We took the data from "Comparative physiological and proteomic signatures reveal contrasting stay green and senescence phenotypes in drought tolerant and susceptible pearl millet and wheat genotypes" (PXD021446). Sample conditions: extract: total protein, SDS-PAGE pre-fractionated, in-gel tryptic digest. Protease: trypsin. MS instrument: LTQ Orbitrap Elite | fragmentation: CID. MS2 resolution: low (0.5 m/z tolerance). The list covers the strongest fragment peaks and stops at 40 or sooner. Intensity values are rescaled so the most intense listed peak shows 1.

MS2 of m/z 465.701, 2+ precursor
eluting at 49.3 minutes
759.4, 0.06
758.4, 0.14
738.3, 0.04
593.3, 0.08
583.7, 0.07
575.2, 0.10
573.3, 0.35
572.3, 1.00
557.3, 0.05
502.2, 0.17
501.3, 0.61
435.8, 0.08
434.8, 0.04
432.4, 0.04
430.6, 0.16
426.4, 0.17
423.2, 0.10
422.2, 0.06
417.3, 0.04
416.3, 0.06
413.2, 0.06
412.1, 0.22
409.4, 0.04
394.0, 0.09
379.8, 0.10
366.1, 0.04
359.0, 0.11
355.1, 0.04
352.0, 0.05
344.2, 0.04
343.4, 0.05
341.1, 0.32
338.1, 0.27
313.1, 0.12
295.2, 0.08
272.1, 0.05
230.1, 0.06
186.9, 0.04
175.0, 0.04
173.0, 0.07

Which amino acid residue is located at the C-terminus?
Residue: arginine (R).

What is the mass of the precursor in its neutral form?
Neutral mass: 929.387 Da; formula: (m/z − 1.00728) × 2.

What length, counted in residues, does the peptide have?
Residue count: 8.

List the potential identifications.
{"GDGEAYYR": "firm, 99%"}

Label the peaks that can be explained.
b2	173.0
y1	175.0
b3	230.1
y2	338.1
b4-H2O	341.1
b4	359.0
y6²⁺	379.8
b5-H2O	412.1
b5-H2O M+1	413.2
y3	501.3
y3 M+1	502.2
y4	572.3
y4 M+1	573.3
b6-H2O	575.2
b6	593.3
b7-H2O	738.3
y6	758.4
y6 M+1	759.4

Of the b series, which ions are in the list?
b2, b3, b4 and b6.

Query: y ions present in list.
y1, y2, y3, y4 and y6.